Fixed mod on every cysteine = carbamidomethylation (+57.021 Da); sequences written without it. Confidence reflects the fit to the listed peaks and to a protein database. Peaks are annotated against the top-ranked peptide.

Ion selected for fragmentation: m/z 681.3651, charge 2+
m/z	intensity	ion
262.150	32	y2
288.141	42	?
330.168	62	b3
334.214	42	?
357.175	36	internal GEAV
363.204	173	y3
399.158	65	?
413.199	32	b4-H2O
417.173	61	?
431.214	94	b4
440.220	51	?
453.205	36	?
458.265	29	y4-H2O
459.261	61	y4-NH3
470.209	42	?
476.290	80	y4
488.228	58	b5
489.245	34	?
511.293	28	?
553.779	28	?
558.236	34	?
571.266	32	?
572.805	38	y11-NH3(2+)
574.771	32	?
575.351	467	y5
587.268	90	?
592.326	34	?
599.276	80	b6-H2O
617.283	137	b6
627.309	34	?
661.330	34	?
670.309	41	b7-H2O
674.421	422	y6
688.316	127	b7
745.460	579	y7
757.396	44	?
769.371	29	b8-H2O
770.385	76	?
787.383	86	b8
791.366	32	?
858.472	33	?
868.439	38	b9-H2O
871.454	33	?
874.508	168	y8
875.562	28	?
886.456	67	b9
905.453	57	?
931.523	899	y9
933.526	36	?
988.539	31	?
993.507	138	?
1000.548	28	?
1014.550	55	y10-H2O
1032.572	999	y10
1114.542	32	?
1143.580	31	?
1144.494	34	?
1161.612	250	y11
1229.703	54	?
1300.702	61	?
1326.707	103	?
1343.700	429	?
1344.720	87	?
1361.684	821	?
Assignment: SLETGEAVVLTSR
Certainty: 0.99
PTMs: none
Molecular formula: C57H100N16O22
Calculated monoisotopic mass: 1360.7198 Da
Mass error: -3.1 ppm
Cleavages seen: 10 of 12
Order not shown by the fragments: S1-L2, S12-R13

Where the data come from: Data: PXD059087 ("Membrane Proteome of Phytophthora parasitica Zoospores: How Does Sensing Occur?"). The sample material stems from Phytophthora nicotianae. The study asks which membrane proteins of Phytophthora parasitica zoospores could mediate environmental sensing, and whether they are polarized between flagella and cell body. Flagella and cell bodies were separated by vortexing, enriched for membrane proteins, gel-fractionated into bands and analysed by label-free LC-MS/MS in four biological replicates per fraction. Experimental condition: material: zoospore cell body membrane fraction; time: zoospore stage; medium: V8 liquid medium, then 2% water agar for 7 days, zoospores released in water; extract: membrane-enriched (Mem-PER), SDS-PAGE gel band in-gel tryptic digest. Digestion of the proteins employed trypsin. Data were collected on timsTOF Pro.